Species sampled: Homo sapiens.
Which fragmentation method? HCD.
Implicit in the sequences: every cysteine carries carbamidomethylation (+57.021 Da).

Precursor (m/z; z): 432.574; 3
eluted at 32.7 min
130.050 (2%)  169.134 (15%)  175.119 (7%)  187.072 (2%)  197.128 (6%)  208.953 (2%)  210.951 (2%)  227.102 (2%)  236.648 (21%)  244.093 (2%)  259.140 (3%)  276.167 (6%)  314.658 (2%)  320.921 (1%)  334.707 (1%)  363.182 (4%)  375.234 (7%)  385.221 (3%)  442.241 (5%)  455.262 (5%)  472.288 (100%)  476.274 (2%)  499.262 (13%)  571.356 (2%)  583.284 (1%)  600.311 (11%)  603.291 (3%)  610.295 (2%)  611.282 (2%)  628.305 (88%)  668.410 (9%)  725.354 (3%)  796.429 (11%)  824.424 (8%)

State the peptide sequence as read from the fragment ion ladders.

In neutral form, the 3+ precursor at m/z 432.574 has a mass of 1294.700 Da.

y ions read from the C-terminal end; the starting point is water plus a proton (19.018):
y1 175.119: +156.101 = R
y2 276.167: +101.048 = T
y3 375.234: +99.067 = V
y4 472.288: +97.054 = P
y5 571.356: +99.068 = V
y6 668.410: +97.054 = P
The gap from the last y ion to the whole peptide (MH+) is 627.30, which corresponds to a stretch that the mass alone does not identify

b series, read from the N-terminus, starting from a proton (1.007):
b 385.221: +384.214 = a stretch that the mass alone does not identify
b 442.241: +57.020 = G
b 499.262: +57.021 = G
b 628.305: +129.043 = E
b 725.354: +97.049 = P
b 824.424: +99.070 = V

What the steps support is <384.214>GGEPVPVTR; they leave the rest open.

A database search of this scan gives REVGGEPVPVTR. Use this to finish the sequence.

384.214 = REV (calculated 384.212)
The whole peptide comes to 1294.699 Da, against 1294.700 measured.

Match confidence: 0.99
Marked peaks: 472.288 y4, 628.305 b6, 236.648 y4²⁺, 169.134 internal-PV-CO, 499.262 b5, 600.311 a6, 796.429 a8, 668.410 y6, 824.424 b8, 375.234 y3, 175.119 y1, 197.128 internal-PV, 276.167 y2, 455.262 y4-NH3, 442.241 b4, 363.182 b7²⁺, 385.221 b3, 259.140 y2-NH3, 725.354 b7, 187.072 internal-GE, 571.356 y5, 610.295 b6-H2O, 227.102 internal-EP, 611.282 b6-NH3, 244.093 internal-GGE, 314.658 b6²⁺, 334.707 y6²⁺